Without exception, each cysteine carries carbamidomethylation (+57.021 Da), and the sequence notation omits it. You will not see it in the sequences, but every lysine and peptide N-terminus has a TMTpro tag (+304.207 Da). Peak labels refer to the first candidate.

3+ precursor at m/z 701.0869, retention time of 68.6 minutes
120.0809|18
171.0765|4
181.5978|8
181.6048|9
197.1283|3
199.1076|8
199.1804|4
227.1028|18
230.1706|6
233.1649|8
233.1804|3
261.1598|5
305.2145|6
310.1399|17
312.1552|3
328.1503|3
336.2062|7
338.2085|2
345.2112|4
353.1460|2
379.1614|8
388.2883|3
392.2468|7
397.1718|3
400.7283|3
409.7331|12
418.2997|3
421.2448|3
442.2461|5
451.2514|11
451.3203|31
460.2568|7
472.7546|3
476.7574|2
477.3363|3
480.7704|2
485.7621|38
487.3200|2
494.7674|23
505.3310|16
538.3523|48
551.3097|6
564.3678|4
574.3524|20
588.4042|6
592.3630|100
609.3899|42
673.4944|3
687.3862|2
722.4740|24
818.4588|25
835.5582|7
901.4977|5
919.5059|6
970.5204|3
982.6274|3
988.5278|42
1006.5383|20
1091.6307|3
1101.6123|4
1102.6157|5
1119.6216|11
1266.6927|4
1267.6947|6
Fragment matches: 120.0809 (imm. F) | 199.1076 (int. PE-28) | 227.1028 (int. PE) | 233.1649 (int. LF-28) | 261.1598 (int. LF) | 305.2145 (intact tag) | 310.1399 (int. PET-18) | 328.1503 (int. PET) | 392.2468 (b1) | 451.3203 (y1) | 477.3363 (a2) | 487.3200 (b2-18) | 505.3310 (b2) | 538.3523 (y2) | 564.3678 (a3) | 574.3524 (b3-18) | 592.3630 (b3) | 609.3899 (y3) | 722.4740 (y4) | 818.4588 (b5) | 835.5582 (y5) | 901.4977 (b6-18) | 919.5059 (b6) | 982.6274 (y6) | 988.5278 (b7-18) | 1006.5383 (b7) | 1091.6307 (a8) | 1101.6123 (b8-18) | 1102.6157 (b8-18 iso1) | 1119.6216 (b8) | 1266.6927 (b9) | 1267.6947 (b9 iso1)
Candidates:
1. SLSPETSLFIIASK (prob. 99%)
PTMs: only the fixed ones
Precursor mass error: +2.9 ppm
Order taken from the database: P4-E5

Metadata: Biological source: Mus musculus. Sample conditions: multiplex: pooled TMTpro-16plex channels of mixed experimental conditions. Digestion of the proteins employed trypsin. The fragmentation method was HCD, and the measurements were made on Orbitrap Eclipse.